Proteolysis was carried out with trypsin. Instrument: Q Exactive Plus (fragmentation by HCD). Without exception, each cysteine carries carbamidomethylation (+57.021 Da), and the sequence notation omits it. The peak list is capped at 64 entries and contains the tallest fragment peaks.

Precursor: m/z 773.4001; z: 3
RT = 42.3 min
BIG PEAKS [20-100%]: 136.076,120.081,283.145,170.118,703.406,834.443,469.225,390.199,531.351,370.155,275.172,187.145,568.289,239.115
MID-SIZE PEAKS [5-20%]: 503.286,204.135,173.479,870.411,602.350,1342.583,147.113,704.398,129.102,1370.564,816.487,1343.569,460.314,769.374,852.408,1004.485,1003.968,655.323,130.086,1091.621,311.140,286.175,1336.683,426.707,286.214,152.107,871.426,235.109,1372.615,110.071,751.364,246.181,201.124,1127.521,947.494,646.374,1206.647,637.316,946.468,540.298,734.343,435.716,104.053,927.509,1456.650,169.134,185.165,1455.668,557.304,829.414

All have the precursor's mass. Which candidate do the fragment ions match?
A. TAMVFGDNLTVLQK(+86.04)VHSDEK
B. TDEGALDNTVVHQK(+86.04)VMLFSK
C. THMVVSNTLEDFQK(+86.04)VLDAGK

C.

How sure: 90%
Peak assignments:
ion	m/z
Imm-M	104.053
Imm-H	110.071
Imm-F	120.081
y1-H2O+	129.102
y1-NH3+	130.086
y1+	147.113
y2+	204.135
b2+	239.115
y3+	275.172
int VVS	286.175
b3+	370.155
y4+	390.199
b8-H2O++	426.707
b8++	435.716
b4+	469.225
y5+	503.286
a5+	540.298
b5+	568.289
y6+	602.350
b6-H2O+	637.316
b6+	655.323
b7-H2O+	751.364
b7+	769.374
y7+	816.487
b8-H2O+	852.408
b8+	870.411
y8-NH3+	927.509
y9+	1091.621
y10+	1206.647